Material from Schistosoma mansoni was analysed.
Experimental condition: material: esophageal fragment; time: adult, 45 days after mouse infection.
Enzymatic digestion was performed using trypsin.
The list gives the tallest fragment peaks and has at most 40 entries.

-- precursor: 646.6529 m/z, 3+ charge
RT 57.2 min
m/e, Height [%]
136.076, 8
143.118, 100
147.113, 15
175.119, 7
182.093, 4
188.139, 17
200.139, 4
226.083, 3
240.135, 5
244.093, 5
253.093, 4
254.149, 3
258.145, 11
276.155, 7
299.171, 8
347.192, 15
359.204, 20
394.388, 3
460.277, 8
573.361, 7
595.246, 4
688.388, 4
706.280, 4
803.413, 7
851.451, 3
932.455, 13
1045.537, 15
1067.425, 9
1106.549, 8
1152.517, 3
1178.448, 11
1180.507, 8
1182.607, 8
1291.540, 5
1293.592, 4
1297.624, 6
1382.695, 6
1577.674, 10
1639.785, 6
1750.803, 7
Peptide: (cam)-LQNEVDHLEDDLLAEK (70%)
Measured neutral mass: 1936.937 Da
Peak assignments:
| m/z | ion |
|---|---|
| 143.12 | a1 |
| 347.19 | y3 |
| 147.11 | y1 |
| 1045.54 | y9 |
| 932.46 | y8 |
| 258.15 | y2-H2O |
| 1182.61 | y10 |
| 460.28 | y4 |
| 299.17 | b2 |
| 573.36 | y5 |
| 1750.80 | y15-NH3 |
| 803.41 | y7 |
| 276.16 | y2 |
| 1297.62 | y11 |
| 1639.79 | y14 |
| 244.09 | int NE |
| 688.39 | y6 |
| 253.09 | int DH |
| 226.08 | int NE-H2O |